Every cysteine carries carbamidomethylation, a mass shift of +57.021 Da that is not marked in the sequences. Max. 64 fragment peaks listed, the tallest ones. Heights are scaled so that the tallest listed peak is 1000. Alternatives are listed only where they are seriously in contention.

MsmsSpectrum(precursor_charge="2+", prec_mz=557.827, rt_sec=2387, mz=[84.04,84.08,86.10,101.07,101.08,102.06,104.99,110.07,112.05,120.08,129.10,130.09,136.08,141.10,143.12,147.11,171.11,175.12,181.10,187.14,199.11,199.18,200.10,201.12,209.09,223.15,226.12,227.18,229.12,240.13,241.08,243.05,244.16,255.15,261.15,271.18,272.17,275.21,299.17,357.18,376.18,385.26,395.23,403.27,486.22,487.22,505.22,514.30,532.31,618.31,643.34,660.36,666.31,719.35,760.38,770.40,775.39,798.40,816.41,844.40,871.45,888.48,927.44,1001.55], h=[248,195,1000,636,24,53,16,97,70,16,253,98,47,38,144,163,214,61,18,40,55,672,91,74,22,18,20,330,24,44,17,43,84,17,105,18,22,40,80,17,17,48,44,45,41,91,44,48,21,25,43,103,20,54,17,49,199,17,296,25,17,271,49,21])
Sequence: LLLDQEQKK
Probability: 99%
Modified residues: none | Chemical formula: C49H87N13O16 | Calculated mass: 1113.6394 Da | Explained intensity: 68% | Source protein: DnaJ homolog subfamily C member 8 (DNAJC8, O75937) | Location: 109-117 | Organism: Homo sapiens | Observed mass: 1113.639 Da | Residues the ladder does not order: none
What each peak is: 84.04: immonium E-H2O, 84.08: immonium K-NH3, 86.10: immonium L/I, 101.07: immonium Q, 102.06: immonium E, 129.10: y(1)-H2O, 130.09: y(1)-NH3, 147.11: y(1), 199.18: a(2), 201.12: int. LD-CO, 227.18: b(2), 229.12: int. LD, 275.21: y(2), 357.18: int. LDQ, 385.26: y(3)-H2O, 403.27: y(3), 486.22: int. LDQE, 514.30: y(4)-H2O, 532.31: y(4), 643.34: y(5)-NH3, 660.36: y(5), 775.39: y(6), 871.45: y(7)-NH3, 888.48: y(7)

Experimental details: The sample analysed here came from Homo sapiens. Recorded for this sample: material: cell line; strain: OVSAHO. Digestion protease: trypsin. Note that fragmentation was by HCD.